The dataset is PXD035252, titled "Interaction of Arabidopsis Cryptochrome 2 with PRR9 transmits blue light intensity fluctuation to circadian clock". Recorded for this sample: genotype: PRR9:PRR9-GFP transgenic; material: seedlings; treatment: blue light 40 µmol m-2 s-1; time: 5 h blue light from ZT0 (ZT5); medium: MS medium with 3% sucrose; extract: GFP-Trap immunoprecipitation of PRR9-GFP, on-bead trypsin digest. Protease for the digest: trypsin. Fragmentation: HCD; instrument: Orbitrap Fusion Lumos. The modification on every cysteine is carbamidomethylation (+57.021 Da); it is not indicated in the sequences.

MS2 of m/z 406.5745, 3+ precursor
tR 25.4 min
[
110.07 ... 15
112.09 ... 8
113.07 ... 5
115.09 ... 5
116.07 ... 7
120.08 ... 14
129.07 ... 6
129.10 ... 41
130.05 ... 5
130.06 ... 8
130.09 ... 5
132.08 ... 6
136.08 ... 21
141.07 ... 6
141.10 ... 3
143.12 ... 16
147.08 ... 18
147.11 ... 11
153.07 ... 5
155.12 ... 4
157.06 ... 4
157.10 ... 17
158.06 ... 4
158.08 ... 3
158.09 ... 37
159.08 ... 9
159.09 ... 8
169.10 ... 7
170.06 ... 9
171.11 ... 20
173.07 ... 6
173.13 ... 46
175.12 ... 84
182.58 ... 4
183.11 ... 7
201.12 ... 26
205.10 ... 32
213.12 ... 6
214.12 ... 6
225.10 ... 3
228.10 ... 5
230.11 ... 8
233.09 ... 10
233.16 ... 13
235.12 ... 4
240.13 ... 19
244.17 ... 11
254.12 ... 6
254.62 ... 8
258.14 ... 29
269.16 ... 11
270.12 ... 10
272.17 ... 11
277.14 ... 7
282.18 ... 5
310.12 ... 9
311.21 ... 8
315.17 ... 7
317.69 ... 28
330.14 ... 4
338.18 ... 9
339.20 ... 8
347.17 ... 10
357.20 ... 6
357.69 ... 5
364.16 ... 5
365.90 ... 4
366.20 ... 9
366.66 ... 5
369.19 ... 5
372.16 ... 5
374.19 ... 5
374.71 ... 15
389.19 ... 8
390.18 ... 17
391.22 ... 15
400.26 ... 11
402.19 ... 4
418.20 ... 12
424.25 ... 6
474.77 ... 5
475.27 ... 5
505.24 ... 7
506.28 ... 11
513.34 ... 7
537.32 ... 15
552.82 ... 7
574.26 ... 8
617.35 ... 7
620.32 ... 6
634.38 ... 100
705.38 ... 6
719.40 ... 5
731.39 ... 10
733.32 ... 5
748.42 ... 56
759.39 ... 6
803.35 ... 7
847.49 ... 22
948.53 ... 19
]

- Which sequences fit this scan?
  LGVTVNPHRPK
Match confidence: secure, 99%

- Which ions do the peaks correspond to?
  110.07: imm. H, 112.09: imm. R-NH3, 129.10: y1-H2O, 130.09: y1-NH3, 143.12: a2, 147.11: y1, 171.11: b2, 240.13: internal-GVT-H2O, 244.17: y2, 258.14: internal-GVT, 269.16: y4++, 315.17: internal-TVN, 317.69: y5++, 366.20: y6-NH3++, 374.71: y6++, 391.22: internal-PHR, 400.26: y3, 424.25: y7++, 474.77: y8++, 475.27: y8++ 13C, 537.32: y4, 552.82: y10++, 617.35: y5-NH3, 634.38: y5, 731.39: y6-NH3, 748.42: y6, 847.49: y7, 948.53: y8